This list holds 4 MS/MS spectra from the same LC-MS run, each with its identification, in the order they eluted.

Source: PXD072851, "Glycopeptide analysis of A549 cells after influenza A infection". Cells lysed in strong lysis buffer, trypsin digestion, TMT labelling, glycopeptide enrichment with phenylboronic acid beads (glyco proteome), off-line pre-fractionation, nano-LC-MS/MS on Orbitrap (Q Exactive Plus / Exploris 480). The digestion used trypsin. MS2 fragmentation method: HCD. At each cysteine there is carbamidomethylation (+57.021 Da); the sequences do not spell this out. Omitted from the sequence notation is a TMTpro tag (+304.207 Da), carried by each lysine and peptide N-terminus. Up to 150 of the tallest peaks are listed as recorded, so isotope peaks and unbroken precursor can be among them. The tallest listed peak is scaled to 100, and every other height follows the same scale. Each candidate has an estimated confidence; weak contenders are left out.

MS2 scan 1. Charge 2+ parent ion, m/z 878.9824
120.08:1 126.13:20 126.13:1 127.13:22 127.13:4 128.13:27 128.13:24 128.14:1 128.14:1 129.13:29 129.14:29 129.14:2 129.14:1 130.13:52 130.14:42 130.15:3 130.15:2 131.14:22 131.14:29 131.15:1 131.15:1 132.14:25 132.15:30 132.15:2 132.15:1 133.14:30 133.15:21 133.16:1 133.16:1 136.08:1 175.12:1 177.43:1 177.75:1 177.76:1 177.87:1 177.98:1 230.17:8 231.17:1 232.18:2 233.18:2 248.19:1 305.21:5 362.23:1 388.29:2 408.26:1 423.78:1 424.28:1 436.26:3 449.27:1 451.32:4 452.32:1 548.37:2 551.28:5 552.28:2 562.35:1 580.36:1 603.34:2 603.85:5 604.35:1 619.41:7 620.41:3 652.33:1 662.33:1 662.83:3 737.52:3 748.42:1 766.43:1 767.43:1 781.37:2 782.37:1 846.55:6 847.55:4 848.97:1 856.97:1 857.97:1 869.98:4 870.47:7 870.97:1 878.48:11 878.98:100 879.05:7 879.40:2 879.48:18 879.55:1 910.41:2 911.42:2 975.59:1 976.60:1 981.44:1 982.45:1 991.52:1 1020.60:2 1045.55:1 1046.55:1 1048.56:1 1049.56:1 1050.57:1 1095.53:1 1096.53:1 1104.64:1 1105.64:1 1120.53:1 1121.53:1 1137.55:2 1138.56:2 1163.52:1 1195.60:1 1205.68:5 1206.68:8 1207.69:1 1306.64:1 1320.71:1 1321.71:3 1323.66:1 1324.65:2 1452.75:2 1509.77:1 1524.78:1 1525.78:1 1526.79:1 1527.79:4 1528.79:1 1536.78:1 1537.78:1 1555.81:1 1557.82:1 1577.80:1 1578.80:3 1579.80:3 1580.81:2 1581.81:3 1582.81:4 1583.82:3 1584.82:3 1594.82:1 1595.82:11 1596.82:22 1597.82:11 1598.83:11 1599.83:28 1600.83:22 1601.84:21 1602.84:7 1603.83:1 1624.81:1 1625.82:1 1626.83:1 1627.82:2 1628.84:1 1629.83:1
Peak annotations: 451.32: y1 +K | 619.41: y3 +PA | 846.55: y5 +AR | 423.78: y5 2+ | 975.59: y6 +E | 1104.64: y7 +E | 1205.68: y8 +T | 603.34: y8 2+ | 1320.71: y9 +D | 436.26: b1 +M | 551.28: b2 +D | 652.33: b3 +T | 781.37: b4 +E | 910.41: b5 +E | 1137.55: b7 +AR | 1120.53: b7-NH3 | 408.26: a1 | 869.98: precursor-NH3 2+ | 878.48: precursor 2+ | 305.21: tag ion | 126.13: reporter | 126.13: reporter | 127.13: reporter | 127.13: reporter | 128.13: reporter | 128.13: reporter | 128.14: reporter | 128.14: reporter | 129.13: reporter | 129.14: reporter | 129.14: reporter | 129.14: reporter | 130.13: reporter | 130.14: reporter | 130.15: reporter | 130.15: reporter | 131.14: reporter | 131.14: reporter | 131.15: reporter | 131.15: reporter | 132.14: reporter | 132.15: reporter | 132.15: reporter | 132.15: reporter | 133.14: reporter | 133.15: reporter | 133.16: reporter | 424.28: y5 2+ M+1 | 452.32: y1 M+1 | 552.28: b2 M+1 | 603.85: y8 2+ M+1 | 604.35: y8 2+ M+2 | 620.41: y3 M+1 | 782.37: b4 M+1 | 847.55: y5 M+1 | 870.47: precursor-NH3 2+ M+1 | 870.97: precursor-NH3 2+ M+2 | 878.98: precursor 2+ M+1 | 879.48: precursor 2+ M+2 | 911.42: b5 M+1 | 976.60: y6 M+1 | 1105.64: y7 M+1 | 1121.53: b7-NH3 M+1 | 1138.56: b7 M+1 | 1206.68: y8 M+1 | 1207.69: y8 M+2 | 1321.71: y9 M+1
Best match: MDTEEARPAK with an M+1 precursor
Confidence in the match: confident, 99%
Lower-ranked matches: none close
Formula: C62[13C]14H128N16[15N]4O24S
Share of listed intensity explained: 73%
Bonds covered: 7 of 9
Precursor neutral mass: 1755.950 Da (M+1 peak)

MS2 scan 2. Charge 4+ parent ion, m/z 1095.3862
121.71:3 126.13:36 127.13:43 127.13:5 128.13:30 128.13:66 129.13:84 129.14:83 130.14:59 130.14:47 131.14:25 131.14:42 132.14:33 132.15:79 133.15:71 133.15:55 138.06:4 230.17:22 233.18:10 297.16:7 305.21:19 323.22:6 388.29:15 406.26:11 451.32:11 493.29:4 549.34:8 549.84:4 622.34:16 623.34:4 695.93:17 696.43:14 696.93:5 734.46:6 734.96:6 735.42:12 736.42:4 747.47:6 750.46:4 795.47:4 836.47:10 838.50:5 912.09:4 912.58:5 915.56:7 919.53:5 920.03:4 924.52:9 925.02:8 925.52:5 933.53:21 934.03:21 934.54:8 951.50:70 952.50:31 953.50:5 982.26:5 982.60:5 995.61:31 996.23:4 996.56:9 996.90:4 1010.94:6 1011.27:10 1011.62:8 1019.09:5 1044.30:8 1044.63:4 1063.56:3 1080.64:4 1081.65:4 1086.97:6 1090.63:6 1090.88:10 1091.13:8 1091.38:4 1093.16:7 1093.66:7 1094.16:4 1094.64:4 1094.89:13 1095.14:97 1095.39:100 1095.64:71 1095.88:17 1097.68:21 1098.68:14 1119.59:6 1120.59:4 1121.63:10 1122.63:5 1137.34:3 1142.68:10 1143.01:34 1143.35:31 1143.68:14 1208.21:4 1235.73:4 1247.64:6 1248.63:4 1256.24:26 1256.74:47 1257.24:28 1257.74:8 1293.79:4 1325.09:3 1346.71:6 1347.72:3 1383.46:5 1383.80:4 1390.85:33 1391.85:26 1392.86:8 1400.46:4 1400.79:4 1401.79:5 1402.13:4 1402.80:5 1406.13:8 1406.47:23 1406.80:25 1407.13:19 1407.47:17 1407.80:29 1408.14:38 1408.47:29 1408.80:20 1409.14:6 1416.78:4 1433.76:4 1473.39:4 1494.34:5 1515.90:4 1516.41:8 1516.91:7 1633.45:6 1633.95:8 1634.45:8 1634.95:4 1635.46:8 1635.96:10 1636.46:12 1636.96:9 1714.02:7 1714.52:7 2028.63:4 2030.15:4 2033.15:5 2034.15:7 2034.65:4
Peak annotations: 451.32: y1 +K | 747.47: y4 +PQA | 1097.68: y7 +PPR | 549.34: y7 2+ | 1293.79: y9 +PV | 1390.85: y10 +P | 695.93: y10 2+ | 912.09: y11 2+ +K | 1093.16: y15 2+ | 1256.24: y18 2+ +PTQ | 1515.90: y20 2+ +SK | 1010.94: y20 3+ | 1142.68: y24 3+ | 406.26: b1 +T | 493.29: b2 +S | 622.34: b3 +E | 735.42: b4 +I | 836.47: b5 +T | 951.50: b6 +D | 1119.59: b8 +PA | 1247.64: b9 +Q | 1346.71: b10 +V | 1433.76: b11 +S | 933.53: b12 2+ +K | 996.23: b20 3+ | 1080.64: y7-NH3 | 924.52: b12-H2O 2+ | 1090.63: precursor-NH3 4+ | 1094.89: precursor 4+ | 297.16: internal PAQ | 915.56: internal PAQVSK | 305.21: tag ion | 126.13: reporter | 127.13: reporter | 127.13: reporter | 128.13: reporter | 128.13: reporter | 129.13: reporter | 129.14: reporter | 130.14: reporter | 130.14: reporter | 131.14: reporter | 131.14: reporter | 132.14: reporter | 132.15: reporter | 133.15: reporter | 133.15: reporter | 549.84: y7 2+ M+1 | 623.34: b3 M+1 | 696.43: y10 2+ M+1 | 696.93: y10 2+ M+2 | 736.42: b4 M+1 | 912.58: y11 2+ M+1 | 925.02: b12-H2O 2+ M+1 | 925.52: b12-H2O 2+ M+2 | 934.03: b12 2+ M+1 | 934.54: b12 2+ M+2 | 952.50: b6 M+1 | 953.50: b6 M+2 | 996.56: b20 3+ M+1 | 996.90: b20 3+ M+2 | 1011.27: y20 3+ M+1 | 1011.62: y20 3+ M+2 | 1081.65: y7-NH3 M+1 | 1090.88: precursor-NH3 4+ M+1 | 1091.13: precursor-NH3 4+ M+2 | 1091.38: precursor-NH3 4+ M+3 | 1093.66: y15 2+ M+1 | 1094.16: y15 2+ M+2 | 1095.14: precursor 4+ M+1 | 1095.39: precursor 4+ M+2 | 1095.64: precursor 4+ M+3 | 1098.68: y7 M+1 | 1120.59: b8 M+1 | 1143.01: y24 3+ M+1 | 1143.35: y24 3+ M+2 | 1143.68: y24 3+ M+3 | 1248.63: b9 M+1 | 1256.74: y18 2+ M+1 | 1257.24: y18 2+ M+2 | 1257.74: y18 2+ M+3 | 1347.72: b10 M+1 | 1391.85: y10 M+1 | 1392.86: y10 M+2 | 1516.41: y20 2+ M+1 | 1516.91: y20 2+ M+2
Best match: TSEITDPAQVSKPTQGSAFKPPVPPRPQAK with an M+2 precursor
Confidence in the match: fairly confident, 95%
Lower-ranked matches: none close
Formula: C172[13C]28H327N43[15N]8O56
Share of listed intensity explained: 76%
Bonds covered: 18 of 29
Precursor neutral mass: 4377.516 Da (M+2 peak)

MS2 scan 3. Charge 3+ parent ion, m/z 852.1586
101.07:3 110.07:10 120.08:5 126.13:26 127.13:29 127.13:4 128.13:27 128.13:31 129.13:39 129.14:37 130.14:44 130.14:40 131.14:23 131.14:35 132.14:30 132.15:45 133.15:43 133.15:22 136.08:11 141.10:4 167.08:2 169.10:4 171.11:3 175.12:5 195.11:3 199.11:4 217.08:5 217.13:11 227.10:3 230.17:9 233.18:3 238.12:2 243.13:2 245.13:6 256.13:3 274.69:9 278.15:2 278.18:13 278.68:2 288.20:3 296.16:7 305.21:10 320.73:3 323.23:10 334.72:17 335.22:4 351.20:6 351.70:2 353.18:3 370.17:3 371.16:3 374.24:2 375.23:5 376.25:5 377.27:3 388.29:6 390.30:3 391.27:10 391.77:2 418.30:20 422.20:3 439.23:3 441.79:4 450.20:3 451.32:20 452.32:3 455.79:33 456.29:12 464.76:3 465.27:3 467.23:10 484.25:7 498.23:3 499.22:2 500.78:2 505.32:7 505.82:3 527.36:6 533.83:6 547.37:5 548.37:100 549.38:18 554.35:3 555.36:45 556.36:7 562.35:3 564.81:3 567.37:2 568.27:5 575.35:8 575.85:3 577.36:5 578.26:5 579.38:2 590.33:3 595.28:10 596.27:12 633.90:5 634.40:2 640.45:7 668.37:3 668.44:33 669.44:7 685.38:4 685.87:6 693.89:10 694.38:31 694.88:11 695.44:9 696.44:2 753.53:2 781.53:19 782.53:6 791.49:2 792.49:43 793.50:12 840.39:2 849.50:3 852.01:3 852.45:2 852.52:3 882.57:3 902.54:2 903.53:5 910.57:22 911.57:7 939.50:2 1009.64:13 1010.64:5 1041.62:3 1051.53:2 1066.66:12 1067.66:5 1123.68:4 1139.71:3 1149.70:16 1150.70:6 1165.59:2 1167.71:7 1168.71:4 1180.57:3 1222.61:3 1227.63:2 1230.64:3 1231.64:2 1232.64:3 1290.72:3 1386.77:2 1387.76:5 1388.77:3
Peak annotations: 451.32: y1 +K | 548.37: y2 +P | 274.69: y2 2+ | 695.44: y3 +F | 792.49: y4 +P | 1387.76: y10 | 694.38: y10 2+ | 418.30: b1 +L | 555.36: b2 +H | 278.18: b2 2+ | 668.44: b3 +I | 334.72: b3 2+ | 781.53: b4 +I | 391.27: b4 2+ | 910.57: b5 +E | 455.79: b5 2+ | 1009.64: b6 +V | 505.32: b6 2+ | 1066.66: b7 +G | 533.83: b7 2+ | 1167.71: b8 +T | 903.53: y5-NH3 | 685.38: y10-H2O 2+ | 685.87: y10-NH3 2+ | 1149.70: b8-H2O | 575.35: b8-H2O 2+ | 390.30: a1 | 527.36: a2 | 640.45: a3 | 753.53: a4 | 882.57: a5 | 1139.71: a8 | 171.11: internal TP-CO | 195.11: internal PP | 199.11: internal TP | 217.13: internal PF-CO | 238.12: internal GTP-H2O | 243.13: internal IE | 245.13: internal PF | 256.13: internal GTP | 278.15: internal TPP-H2O | 296.16: internal TPP | 353.18: internal GTPP | 371.16: internal PTGN(deam) | 499.22: internal PTGN(deam)Q | 596.27: internal PPTGN(deam)Q | 101.07: immonium Q | 110.07: immonium H | 120.08: immonium F | 305.21: tag ion | 126.13: reporter | 127.13: reporter | 127.13: reporter | 128.13: reporter | 128.13: reporter | 129.13: reporter | 129.14: reporter | 130.14: reporter | 130.14: reporter | 131.14: reporter | 131.14: reporter | 132.14: reporter | 132.15: reporter | 133.15: reporter | 133.15: reporter | 278.68: b2 2+ M+1 | 335.22: b3 2+ M+1 | 391.77: b4 2+ M+1 | 452.32: y1 M+1 | 456.29: b5 2+ M+1 | 505.82: b6 2+ M+1 | 549.38: y2 M+1 | 556.36: b2 M+1 | 575.85: b8-H2O 2+ M+1 | 669.44: b3 M+1 | 694.88: y10 2+ M+1 | 696.44: y3 M+1 | 782.53: b4 M+1 | 793.50: y4 M+1 | 911.57: b5 M+1 | 1010.64: b6 M+1 | 1067.66: b7 M+1 | 1150.70: b8-H2O M+1 | 1168.71: b8 M+1 | 1388.77: y10 M+1
Best match: LHIIEVGTPPTGN(deam)QPFPK
Confidence in the match: fairly confident, 85%
Lower-ranked matches: LHIIEVGTPPTGNQ(deam)PFPK (doubtful, 5%)
Formula: C106[13C]14H190N24[15N]4O32
Share of listed intensity explained: 83%
Bonds covered: 12 of 17
Precursor neutral mass: 2553.454 Da

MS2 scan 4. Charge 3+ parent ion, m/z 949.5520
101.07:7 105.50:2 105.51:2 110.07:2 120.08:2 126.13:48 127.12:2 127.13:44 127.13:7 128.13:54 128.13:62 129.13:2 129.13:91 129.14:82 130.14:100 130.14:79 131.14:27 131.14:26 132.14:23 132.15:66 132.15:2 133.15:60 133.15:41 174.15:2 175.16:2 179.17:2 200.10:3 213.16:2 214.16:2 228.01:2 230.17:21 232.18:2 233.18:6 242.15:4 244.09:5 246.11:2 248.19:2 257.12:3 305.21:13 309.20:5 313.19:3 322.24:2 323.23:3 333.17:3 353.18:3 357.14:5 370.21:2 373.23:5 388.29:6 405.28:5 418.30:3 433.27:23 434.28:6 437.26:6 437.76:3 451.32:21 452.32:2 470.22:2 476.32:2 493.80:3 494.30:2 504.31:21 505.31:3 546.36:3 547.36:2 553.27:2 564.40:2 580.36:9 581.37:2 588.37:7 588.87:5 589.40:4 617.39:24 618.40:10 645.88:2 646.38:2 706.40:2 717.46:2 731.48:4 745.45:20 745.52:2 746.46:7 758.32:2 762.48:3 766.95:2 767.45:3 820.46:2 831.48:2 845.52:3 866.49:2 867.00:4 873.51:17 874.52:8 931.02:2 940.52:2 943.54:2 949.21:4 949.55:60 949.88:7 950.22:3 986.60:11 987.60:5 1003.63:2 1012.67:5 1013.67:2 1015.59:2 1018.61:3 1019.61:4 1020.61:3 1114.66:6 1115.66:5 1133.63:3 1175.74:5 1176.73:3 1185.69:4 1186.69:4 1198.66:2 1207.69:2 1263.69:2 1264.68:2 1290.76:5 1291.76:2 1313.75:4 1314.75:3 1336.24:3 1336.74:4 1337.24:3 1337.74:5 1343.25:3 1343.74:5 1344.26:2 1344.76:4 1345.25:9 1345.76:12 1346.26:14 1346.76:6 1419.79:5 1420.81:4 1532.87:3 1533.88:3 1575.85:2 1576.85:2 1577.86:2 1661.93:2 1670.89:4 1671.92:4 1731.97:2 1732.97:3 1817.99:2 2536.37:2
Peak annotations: 451.32: y1 +K | 580.36: y2 +E | 1012.67: y3 +K | 1175.74: y4 +Y | 588.37: y4 2+ | 1290.76: y5 +D | 645.88: y5 2+ | 1419.79: y6 +E | 1532.87: y7 +L | 766.95: y7 2+ | 1731.97: y9 +AQ | 866.49: y9 2+ | 433.27: b1 +Q | 504.31: b2 +A | 617.39: b3 +L | 745.45: b4 +Q | 873.51: b5 +Q | 986.60: b6 +L | 1114.66: b7 +Q | 1185.69: b8 +A | 1313.75: b9 +Q | 1670.89: b12 +LED | 1133.63: b14 2+ +YK | 1198.66: y15-NH3 2+ | 405.28: a1 | 476.32: a2 | 589.40: a3 | 717.46: a4 | 845.52: a5 | 943.54: precursor-NH3 3+ | 949.21: precursor 3+ | 200.10: internal QA | 214.16: internal LQ-CO | 242.15: internal LQ | 257.12: internal QQ | 313.19: internal ALQ | 370.21: internal LQQ | 101.07: immonium Q | 305.21: tag ion | 126.13: reporter | 127.12: reporter | 127.13: reporter | 127.13: reporter | 128.13: reporter | 128.13: reporter | 129.13: reporter | 129.13: reporter | 129.14: reporter | 130.14: reporter | 130.14: reporter | 131.14: reporter | 131.14: reporter | 132.14: reporter | 132.15: reporter | 132.15: reporter | 133.15: reporter | 133.15: reporter | 434.28: b1 M+1 | 452.32: y1 M+1 | 505.31: b2 M+1 | 581.37: y2 M+1 | 588.87: y4 2+ M+1 | 618.40: b3 M+1 | 646.38: y5 2+ M+1 | 746.46: b4 M+1 | 767.45: y7 2+ M+1 | 867.00: y9 2+ M+1 | 874.52: b5 M+1 | 949.55: precursor 3+ M+1 | 949.88: precursor 3+ M+2 | 950.22: precursor 3+ M+3 | 987.60: b6 M+1 | 1013.67: y3 M+1 | 1115.66: b7 M+1 | 1186.69: b8 M+1 | 1291.76: y5 M+1 | 1314.75: b9 M+1 | 1533.88: y7 M+1 | 1732.97: y9 M+1
Best match: QALQQLQAQLEDYKEK with an M+1 precursor
Confidence in the match: confident, 99%
Lower-ranked matches: none close
Formula: C108[13C]21H212N26[15N]6O38
Share of listed intensity explained: 83%
Bonds covered: 15 of 15
Precursor neutral mass: 2845.634 Da (M+1 peak)